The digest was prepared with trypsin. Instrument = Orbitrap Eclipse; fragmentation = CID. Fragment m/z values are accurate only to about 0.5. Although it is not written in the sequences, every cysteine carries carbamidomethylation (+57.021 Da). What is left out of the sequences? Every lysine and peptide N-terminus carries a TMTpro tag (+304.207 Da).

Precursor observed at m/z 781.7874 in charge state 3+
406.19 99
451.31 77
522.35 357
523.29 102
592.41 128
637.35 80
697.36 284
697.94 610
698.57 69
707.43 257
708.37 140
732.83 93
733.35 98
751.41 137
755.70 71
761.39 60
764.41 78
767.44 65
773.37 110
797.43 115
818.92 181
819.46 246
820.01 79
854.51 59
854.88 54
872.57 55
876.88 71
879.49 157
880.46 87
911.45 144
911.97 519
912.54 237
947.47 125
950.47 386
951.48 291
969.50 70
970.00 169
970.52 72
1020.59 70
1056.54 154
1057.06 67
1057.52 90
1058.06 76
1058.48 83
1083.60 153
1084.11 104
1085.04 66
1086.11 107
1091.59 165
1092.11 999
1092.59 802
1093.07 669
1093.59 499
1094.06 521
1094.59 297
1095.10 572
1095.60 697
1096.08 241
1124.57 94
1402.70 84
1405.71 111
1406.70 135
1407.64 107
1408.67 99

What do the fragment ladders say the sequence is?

Charge 3+ and m/z 781.7874 put the neutral mass of the precursor at 2342.340 Da.

Here is the y series, read from the C-terminus and starting from water plus a proton (19.018):
y1 451.31: +432.29 = K(+304.21)
y2 522.35: +71.04 = A
y3 637.35: +115.00 = D
y4 751.41: +114.06 = N
The last y ion falls 1591.94 short of MH+, which corresponds to a stretch that the mass alone does not identify

The b ladder begins at 1.007 (a proton) and is read from the N-terminus:
b1 406.19: +405.18 = T with the terminal +304.21
b2 592.41: +186.22 = W
b3 707.43: +115.02 = D
b5 879.49: +172.06 = maybe A + T, or D + G; order not shown
b6 950.47: +70.98 = A

From b 950.47, y 751.41 and the neutral mass: 642.47 = a stretch that the mass alone does not identify

Sequence with mass gaps: TWD{172.06}A{642.47}NDAK.

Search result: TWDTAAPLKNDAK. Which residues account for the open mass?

TA weighs 172.085, for the gap of 172.06.
PLK[+304.2071] weighs 642.439, for the gap of 642.47.
The whole peptide comes to 2342.342 Da, against 2342.340 measured.

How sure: secure
Peak assignments:
mz,ion
451.31,y1
522.35,y2
637.35,y3
751.41,y4
697.94,y7++
732.83,y8++
819.46,y10++
876.88,y11++
970.00,y12++
406.19,b1
592.41,b2
707.43,b3
879.49,b5
950.47,b6
797.43,b9++
911.97,b11++
947.47,b12++
523.29,y2 iso1
708.37,b3 iso1
880.46,b5 iso1
951.48,b6 iso1